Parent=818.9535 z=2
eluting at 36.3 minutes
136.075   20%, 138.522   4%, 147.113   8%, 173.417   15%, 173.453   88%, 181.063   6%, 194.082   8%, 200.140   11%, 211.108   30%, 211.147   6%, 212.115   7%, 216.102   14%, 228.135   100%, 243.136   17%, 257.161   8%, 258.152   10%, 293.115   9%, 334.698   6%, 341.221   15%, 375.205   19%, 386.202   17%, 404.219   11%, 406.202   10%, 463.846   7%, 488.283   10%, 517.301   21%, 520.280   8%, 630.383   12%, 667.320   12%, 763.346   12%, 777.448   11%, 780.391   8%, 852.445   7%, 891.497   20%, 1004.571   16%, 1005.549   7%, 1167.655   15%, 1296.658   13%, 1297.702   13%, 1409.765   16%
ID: VQIEYINFLLEQK (secure, 99%)
Modified residues: none; Calculated mass: 1635.8872 Da; Explained intensity: 62%; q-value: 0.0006; Protein: Glycosyltransferase, group 1 family protein (HMPREF0397_0424, D5RB39); Location: 19-31; Protein's organism: Fusobacterium nucleatum
Labelled peaks:
136.075   20% (immonium Y), 138.522   4% (?), 147.113   8% (y1), 173.417   15% (?), 173.453   88% (?), 181.063   6% (?), 194.082   8% (?), 200.140   11% (a2), 211.108   30% (b2-NH3), 211.147   6% (?), 212.115   7% (?), 216.102   14% (?), 228.135   100% (b2), 243.136   17% (internal-IE), 257.161   8% (y2-H2O), 258.152   10% (?), 293.115   9% (internal-EY), 334.698   6% (?), 341.221   15% (b3), 375.205   19% (internal-INF), 386.202   17% (y3-H2O), 404.219   11% (y3), 406.202   10% (internal-IEY), 463.846   7% (?), 488.283   10% (?), 517.301   21% (y4), 520.280   8% (?), 630.383   12% (y5), 667.320   12% (?), 763.346   12% (?), 777.448   11% (y6), 780.391   8% (?), 852.445   7% (?), 891.497   20% (y7), 1004.571   16% (y8), 1005.549   7% (?), 1167.655   15% (y9), 1296.658   13% (y10), 1297.702   13% (?), 1409.765   16% (y11)

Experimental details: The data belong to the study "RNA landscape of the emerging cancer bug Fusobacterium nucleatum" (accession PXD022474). Organism of origin: Fusobacterium nucleatum subsp. nucleatum ATCC 23726. Recorded for this sample: strain: ATCC 23726. Proteins were proteolysed with trypsin. Fragment spectra were generated by HCD and measured on Orbitrap Fusion.